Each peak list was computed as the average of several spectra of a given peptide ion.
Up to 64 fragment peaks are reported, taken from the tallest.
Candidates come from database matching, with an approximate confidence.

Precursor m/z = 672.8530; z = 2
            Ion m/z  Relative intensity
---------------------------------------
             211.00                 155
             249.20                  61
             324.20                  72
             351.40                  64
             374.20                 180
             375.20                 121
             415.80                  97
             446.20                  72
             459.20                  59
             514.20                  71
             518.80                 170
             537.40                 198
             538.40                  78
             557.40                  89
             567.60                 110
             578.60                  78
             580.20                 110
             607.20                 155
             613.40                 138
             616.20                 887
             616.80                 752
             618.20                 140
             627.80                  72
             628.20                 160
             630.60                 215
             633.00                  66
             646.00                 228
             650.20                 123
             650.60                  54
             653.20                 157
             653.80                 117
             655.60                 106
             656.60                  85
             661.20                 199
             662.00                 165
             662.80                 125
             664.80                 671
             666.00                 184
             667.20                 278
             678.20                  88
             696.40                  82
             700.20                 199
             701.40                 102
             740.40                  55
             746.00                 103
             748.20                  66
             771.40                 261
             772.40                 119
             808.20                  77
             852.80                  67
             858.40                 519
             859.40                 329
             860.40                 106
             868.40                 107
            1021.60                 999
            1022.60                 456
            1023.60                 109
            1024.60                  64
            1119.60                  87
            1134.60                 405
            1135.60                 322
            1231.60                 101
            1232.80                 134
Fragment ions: 211.00 b2, 324.20 b3, 351.40 y3, 459.20 a4, 537.40 y4, 538.40 y4 iso1, 616.20 y10++, 664.80 prec-NH3++, 700.20 y5, 771.40 y6, 772.40 y6 iso1, 808.20 b7, 858.40 y7, 859.40 y7 iso1, 1021.60 y8, 1022.60 y8 iso1, 1134.60 y9, 1135.60 y9 iso1, 1231.60 y10
Candidates:
1. IPIYSAYWFGK 0.99
PTMs: none
Molecular formula: C69H93N13O15
Monoisotopic mass: 1343.6914 Da
Explained intensity: 51%
Backbone bonds with an ion: 8 of 10

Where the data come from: The analysed material came from Danio rerio. Peptide fragmentation: CID. Fragment tolerance: 0.5 m/z.